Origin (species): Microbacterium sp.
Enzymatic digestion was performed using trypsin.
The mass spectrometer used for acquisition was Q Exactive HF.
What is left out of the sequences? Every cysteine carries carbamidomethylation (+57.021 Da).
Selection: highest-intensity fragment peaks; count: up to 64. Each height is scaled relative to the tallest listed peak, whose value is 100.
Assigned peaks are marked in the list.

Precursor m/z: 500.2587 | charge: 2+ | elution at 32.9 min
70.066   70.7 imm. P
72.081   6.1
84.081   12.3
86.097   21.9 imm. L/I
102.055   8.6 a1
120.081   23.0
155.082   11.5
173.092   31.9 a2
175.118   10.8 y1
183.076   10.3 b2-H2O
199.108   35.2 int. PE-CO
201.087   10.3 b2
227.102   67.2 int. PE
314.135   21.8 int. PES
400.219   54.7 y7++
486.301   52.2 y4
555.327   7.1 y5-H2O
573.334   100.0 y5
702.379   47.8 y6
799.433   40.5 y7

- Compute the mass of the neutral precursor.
  Computed: 998.503 Da. Method: (m/z − 1.00728) × 2.

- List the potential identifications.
  EAPESPLTR 99%

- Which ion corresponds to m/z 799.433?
  m/z 799.433 = y7; the last 7 residues (PESPLTR), charge 1+.

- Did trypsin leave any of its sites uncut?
  No site was missed.

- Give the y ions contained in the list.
  y1, y4, y5, y6 and y7.